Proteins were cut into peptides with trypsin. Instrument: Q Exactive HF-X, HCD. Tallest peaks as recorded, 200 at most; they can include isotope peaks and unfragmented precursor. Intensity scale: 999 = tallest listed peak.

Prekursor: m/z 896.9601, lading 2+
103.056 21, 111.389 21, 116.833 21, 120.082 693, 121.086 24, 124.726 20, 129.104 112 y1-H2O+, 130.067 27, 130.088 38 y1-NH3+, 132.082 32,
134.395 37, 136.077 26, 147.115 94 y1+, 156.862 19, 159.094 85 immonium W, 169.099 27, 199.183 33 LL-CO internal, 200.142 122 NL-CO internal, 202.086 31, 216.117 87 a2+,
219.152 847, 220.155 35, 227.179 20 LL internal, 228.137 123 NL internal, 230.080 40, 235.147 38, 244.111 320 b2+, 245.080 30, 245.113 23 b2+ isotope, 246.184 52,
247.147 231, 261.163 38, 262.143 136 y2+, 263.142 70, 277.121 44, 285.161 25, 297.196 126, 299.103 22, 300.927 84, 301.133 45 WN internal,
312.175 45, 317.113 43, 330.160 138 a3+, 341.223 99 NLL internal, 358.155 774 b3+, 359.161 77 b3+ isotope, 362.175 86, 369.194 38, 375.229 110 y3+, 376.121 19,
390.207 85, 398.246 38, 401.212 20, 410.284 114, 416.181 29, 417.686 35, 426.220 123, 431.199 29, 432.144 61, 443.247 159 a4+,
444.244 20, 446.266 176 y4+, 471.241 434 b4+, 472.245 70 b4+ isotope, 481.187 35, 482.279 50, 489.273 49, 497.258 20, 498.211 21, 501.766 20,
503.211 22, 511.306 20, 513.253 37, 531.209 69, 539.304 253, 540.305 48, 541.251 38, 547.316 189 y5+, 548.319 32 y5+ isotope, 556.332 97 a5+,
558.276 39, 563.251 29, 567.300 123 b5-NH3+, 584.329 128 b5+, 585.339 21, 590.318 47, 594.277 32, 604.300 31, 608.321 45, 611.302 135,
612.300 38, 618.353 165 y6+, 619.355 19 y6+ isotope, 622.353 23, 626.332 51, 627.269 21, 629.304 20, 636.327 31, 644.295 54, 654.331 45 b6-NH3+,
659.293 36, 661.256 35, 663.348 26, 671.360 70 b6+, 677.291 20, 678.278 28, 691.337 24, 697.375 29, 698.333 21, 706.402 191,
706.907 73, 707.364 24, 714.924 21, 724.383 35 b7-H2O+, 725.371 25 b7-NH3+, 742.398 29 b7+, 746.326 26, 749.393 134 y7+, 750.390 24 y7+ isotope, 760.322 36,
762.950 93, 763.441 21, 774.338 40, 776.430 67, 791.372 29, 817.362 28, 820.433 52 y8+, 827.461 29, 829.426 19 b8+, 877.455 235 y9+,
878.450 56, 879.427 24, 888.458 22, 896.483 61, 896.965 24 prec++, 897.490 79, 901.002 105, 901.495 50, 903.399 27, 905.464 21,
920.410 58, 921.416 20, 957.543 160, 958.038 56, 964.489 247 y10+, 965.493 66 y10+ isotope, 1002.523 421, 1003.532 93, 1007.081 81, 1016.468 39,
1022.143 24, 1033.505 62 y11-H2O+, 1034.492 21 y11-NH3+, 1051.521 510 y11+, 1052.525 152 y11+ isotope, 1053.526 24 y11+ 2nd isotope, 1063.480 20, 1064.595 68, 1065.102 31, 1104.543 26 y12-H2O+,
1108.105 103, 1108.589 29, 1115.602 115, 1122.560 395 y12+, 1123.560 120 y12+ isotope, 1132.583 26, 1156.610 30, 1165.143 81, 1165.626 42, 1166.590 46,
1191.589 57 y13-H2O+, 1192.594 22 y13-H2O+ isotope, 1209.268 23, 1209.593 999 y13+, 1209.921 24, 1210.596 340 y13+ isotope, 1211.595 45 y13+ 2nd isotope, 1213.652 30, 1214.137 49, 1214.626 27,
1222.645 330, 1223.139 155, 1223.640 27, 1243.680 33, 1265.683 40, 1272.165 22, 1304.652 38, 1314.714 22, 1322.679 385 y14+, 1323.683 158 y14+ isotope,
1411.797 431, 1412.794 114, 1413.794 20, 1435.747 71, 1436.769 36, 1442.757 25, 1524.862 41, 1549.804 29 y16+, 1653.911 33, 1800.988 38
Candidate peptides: {"GWNLLSASSGAMATALDK": "very high, 99%"}
PTMs: none
Theoretical neutral mass: 1791.8825 Da
Backbone bonds with an ion: 16 of 17
Neutral mass: 1791.906 Da
Order taken from the database: G1-W2